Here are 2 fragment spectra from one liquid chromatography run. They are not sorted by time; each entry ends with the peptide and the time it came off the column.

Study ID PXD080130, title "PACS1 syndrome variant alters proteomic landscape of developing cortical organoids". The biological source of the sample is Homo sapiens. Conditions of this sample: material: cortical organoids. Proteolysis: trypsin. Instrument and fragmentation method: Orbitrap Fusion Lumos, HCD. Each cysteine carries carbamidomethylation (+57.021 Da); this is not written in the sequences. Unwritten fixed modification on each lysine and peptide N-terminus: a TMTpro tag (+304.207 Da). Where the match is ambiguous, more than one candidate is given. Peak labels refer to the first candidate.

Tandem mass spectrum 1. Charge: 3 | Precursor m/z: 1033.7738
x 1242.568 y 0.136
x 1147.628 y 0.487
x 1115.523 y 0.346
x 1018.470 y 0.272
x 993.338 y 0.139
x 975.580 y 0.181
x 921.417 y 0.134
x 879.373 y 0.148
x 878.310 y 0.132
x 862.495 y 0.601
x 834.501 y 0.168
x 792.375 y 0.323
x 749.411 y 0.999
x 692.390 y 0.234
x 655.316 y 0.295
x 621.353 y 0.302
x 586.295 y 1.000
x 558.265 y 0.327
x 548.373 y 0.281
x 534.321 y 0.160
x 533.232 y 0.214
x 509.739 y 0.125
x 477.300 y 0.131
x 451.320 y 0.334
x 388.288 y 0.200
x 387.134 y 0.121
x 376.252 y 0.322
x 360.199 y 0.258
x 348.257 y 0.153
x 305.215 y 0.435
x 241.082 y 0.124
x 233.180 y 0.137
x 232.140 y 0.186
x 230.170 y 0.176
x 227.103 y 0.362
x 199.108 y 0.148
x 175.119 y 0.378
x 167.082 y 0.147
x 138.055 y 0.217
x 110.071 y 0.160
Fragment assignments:
y1 +R 175.119
y2 +G 232.140
y3 +Q 360.199
y5 +PE 586.295
b1 +A 376.252
b2 +T 477.300
b3 +G 534.321
b4 +S 621.353
b5 +A 692.390
b6 +G 749.411
b7 +L 862.495
b8 +L 975.580
b10 +GD 1147.628
y6-H3PO4 655.316
y7-H3PO4 792.375
y8-H3PO4 921.417
y9-H3PO4 1018.470
y9-H3PO4^2+ 509.739
y10-H3PO4 1115.523
y10-H3PO4^2+ 558.265
a1 348.257
a7 834.501
internal-PE-CO 199.108
internal-PE 227.103
internal-PEC 387.134
H immonium 110.071
intact tag 305.215
Rank 1: ATGSAGLLGDPECEGS[Phospho]PPEHS[Phospho]PEQGR
Certainty: 0.99
Also possible: none in contention
Eluted at 92.5 min

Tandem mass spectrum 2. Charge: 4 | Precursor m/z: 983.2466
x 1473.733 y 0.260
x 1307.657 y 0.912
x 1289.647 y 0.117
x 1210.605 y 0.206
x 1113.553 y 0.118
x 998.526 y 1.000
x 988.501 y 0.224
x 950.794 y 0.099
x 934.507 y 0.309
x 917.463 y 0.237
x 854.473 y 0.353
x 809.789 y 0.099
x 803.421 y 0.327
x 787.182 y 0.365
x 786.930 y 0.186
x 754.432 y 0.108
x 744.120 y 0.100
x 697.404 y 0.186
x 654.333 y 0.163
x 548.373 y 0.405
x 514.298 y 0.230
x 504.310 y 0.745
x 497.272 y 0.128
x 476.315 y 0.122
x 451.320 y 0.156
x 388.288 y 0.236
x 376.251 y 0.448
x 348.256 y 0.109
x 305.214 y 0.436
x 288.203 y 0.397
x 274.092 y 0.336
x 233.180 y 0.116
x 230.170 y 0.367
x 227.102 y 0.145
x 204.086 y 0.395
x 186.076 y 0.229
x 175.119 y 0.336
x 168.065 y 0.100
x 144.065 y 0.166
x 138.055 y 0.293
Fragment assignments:
y1 +R 175.119
y2 +I 288.203
y4 +PE 514.298
y8 854.473
y10 +GS 998.526
y11 +D 1113.553
y12 +P 1210.605
y13 +P 1307.657
y13^2+ 654.333
b1 +A 376.251
b2 +Q 504.310
b5 +PSD 803.421
b6 +N 917.463
b7 +A 988.501
y4-NH3 497.272
y13-H2O 1289.647
y15-H3PO4 1473.733
a1 348.256
a2 476.315
internal-PE 227.102
intact tag 305.214
Rank 1: AQPSDNAPAKGNKS[Phospho]PS[Phospho]PPDGSPAATPEIR
Certainty: 0.99
Also possible: none in contention
Eluted at 77.0 min